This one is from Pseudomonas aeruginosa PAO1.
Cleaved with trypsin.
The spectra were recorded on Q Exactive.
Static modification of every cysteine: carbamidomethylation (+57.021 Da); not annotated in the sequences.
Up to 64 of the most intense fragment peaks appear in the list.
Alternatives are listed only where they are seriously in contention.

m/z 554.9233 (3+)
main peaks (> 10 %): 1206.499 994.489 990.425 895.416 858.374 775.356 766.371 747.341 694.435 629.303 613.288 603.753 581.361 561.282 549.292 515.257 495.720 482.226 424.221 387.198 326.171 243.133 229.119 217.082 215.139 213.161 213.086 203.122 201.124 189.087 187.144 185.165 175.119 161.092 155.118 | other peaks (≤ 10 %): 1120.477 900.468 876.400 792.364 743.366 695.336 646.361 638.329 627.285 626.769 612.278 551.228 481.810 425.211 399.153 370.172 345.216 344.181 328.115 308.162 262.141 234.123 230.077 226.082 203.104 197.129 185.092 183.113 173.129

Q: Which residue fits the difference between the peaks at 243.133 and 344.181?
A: Subtraction gives 101.048, which matches the residue mass of threonine (T) (101.048).

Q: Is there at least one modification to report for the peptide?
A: No, none to report.

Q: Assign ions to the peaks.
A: a_2 = 215.14; b_2 = 243.13; y_11 = 1206.50; y_9 = 990.43; y_7 = 747.34; y_5 = 561.28; y_4 = 424.22; y_9++ = 495.72; b_3-H2O = 326.17; y_8-H2O = 858.37; y_11++ = 603.75; y_10-H2O++ = 551.23; b_3 = 344.18

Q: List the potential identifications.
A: IETLSENEGEHGGYK
P(correct): 0.99

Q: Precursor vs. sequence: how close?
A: Calc. m/z 554.9250, error -3.1 ppm.

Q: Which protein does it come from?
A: Peptide chain release factor 1 (prfA, P42806), residues 148 to 162.